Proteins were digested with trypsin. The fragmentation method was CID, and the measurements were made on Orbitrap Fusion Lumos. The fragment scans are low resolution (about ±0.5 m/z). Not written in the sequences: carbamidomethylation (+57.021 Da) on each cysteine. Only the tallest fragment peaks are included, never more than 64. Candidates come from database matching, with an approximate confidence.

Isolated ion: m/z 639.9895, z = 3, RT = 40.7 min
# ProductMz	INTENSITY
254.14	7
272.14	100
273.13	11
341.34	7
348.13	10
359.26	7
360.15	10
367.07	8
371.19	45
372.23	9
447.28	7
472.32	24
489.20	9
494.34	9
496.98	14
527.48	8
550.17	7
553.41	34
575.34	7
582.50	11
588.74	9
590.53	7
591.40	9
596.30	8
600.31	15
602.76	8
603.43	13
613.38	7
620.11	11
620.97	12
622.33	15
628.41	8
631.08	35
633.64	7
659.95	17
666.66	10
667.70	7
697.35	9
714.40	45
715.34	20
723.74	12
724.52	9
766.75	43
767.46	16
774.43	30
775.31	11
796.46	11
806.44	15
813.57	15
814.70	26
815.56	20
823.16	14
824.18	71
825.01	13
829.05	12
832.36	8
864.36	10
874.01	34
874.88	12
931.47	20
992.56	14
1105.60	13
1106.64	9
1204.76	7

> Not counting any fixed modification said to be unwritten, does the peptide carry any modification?
No, none.

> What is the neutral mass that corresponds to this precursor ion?
Computed: 1916.947 Da. Method: (m/z − 1.00728) × 3.

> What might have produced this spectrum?
1) KMVDGDSMQIVNQTVPR (99%)

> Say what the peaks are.
- 254.14: y2-H2O
- 272.14: y2
- 341.34: b3-H2O
- 359.26: b3
- 367.07: b7(2+)
- 371.19: y3
- 372.23: y3 isotope
- 472.32: y4
- 496.98: b9(2+)
- 553.41: b10(2+)
- 600.31: y5
- 602.76: b11(2+)
- 659.95: b12(2+)
- 697.35: y6-NH3
- 714.40: y6
- 715.34: y6 isotope
- 723.74: b13(2+)
- 774.43: b14(2+)
- 796.46: y7-NH3
- 813.57: y7
- 824.18: b15(2+)
- 864.36: b8
- 992.56: b9
- 1105.60: b10
- 1106.64: b10 isotope
- 1204.76: b11